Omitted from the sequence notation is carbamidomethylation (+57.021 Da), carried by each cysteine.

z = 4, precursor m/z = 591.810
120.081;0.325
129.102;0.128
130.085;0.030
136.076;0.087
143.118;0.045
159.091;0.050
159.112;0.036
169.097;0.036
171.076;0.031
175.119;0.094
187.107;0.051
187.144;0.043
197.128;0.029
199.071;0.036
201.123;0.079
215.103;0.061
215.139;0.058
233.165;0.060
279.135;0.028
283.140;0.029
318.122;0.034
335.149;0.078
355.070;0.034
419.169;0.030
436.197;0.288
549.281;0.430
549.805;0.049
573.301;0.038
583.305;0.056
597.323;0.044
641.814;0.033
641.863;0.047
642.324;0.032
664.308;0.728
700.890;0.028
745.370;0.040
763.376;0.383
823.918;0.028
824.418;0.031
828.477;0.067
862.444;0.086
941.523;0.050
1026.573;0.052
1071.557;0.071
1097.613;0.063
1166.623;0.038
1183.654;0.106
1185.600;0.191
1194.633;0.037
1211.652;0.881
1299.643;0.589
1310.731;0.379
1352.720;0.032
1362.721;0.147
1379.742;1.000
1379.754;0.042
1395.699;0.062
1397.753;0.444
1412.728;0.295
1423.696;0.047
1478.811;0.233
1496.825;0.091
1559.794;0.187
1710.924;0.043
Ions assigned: no assignments
Putative peptide: no reliable match
Observed mass: 2363.211 Da

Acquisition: Species of origin: Homo sapiens. Conditioned medium filtered and concentrated (10 kDa), ethanol-precipitated, trypsin in-solution digest, SPE desalting; 1 µg peptide on nano-RSLC C18 50 cm, 180 min gradient, Q Exactive Plus, DDA top15 HCD. Sample conditions: strain: LN308 glioblastoma cell line; material: conditioned medium (secretome); medium: serum-free DMEM; extract: ethanol-precipitated proteins, tryptic digest. The proteins had been digested by trypsin.